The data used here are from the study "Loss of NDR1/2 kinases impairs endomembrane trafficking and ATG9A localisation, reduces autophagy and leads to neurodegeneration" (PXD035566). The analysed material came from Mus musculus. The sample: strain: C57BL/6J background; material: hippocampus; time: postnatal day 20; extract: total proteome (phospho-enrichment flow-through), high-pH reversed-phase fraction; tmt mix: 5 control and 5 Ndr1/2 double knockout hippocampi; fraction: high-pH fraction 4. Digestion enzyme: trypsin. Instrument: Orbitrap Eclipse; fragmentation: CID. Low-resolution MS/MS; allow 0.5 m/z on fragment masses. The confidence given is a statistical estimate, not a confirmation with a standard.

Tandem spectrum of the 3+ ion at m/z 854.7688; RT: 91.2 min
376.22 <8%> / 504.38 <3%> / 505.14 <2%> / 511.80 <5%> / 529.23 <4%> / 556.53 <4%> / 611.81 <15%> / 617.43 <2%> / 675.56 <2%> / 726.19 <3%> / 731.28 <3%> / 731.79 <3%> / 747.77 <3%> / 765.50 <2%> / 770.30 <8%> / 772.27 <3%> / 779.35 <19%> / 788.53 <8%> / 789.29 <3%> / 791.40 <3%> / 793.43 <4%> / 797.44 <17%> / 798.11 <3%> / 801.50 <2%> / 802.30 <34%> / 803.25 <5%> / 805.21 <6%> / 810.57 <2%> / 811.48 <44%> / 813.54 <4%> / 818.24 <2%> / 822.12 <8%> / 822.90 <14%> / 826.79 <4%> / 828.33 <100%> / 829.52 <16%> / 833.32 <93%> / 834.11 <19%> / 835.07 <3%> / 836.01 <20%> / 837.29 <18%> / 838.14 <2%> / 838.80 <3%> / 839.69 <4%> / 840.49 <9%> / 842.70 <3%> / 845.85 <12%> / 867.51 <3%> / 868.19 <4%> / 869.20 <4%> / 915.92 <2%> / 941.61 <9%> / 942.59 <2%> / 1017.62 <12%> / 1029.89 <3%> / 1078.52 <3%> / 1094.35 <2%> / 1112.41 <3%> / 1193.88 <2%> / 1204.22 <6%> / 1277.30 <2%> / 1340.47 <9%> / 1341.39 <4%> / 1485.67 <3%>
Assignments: {"y1+": 376.22, "y2+": 504.38, "y3+": 617.43, "y4+": 731.28, "y5+": 828.33, "y6+": 941.61, "y7+": 1078.52, "y9++": 611.81, "b5+": 869.20, "b7+": 1112.41, "b9+": 1340.47, "b12++": 811.48, "b16++": 1029.89, "b12-H2O++": 802.30, "y5+ iso1": 829.52, "y6+ iso1": 942.59, "b9+ iso1": 1341.39}
Peptide candidates:
#1 [TMT6plex]-ETFM[Oxidation]DNEIDGSHLPNLQK[TMT6plex] (99%)
PTMs: a TMT 6/10/11-plex tag on the N-terminus, oxidation on M4 and a TMT 6/10/11-plex tag on K18; Molecular formula: C105[13C]8H178N26[15N]2O37S; Explained intensity: 42%; Protein's organism: Mus musculus; Residues whose order the peaks leave open: E1-D5, N6-E7, I8-D9, G10-S11